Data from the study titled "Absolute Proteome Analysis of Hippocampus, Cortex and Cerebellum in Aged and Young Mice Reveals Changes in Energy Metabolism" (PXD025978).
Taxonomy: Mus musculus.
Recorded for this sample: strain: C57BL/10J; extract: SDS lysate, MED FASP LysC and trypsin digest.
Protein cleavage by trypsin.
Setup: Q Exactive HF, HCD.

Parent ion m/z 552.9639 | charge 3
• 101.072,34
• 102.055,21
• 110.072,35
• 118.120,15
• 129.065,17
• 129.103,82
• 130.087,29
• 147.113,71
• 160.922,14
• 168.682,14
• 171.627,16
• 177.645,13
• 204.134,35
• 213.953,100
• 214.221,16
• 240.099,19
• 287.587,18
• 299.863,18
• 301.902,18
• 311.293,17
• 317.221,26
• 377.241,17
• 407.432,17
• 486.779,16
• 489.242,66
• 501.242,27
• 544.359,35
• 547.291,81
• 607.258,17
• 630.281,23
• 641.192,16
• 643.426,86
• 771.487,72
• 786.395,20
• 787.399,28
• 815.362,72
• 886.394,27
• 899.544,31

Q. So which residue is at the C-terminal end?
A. Residue: lysine (K).

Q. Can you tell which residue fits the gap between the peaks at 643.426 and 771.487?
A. The two peaks differ by 128.061; this matches glutamine (Q), residue mass 128.059.

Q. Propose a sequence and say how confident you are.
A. SRQEEQGAQVQRLK
Reliability: near certain

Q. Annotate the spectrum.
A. 643.426 y5; 129.103 y1-H2O; 547.291 prec-NH3^3; 771.487 y6; 815.362 b7; 147.113 y1; 544.359 y4; 101.072 imm Q; 899.544 y8; 130.087 y1-NH3; 886.394 b8; 501.242 b4; 630.281 b5; 102.055 imm E; 129.065 internal GA

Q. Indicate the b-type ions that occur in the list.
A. b4, b5, b7 and b8.

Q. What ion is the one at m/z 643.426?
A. The ion at m/z 643.426 is y5, corresponding to the last 5 residues (VQRLK), charge 1+.

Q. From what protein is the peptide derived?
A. Calcium-binding and coiled-coil domain-containing protein 1 (Calcoco1, Q8CGU1), residues 305 to 318.

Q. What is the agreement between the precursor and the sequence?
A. Calculated m/z: 552.9641; error: -0.3 ppm.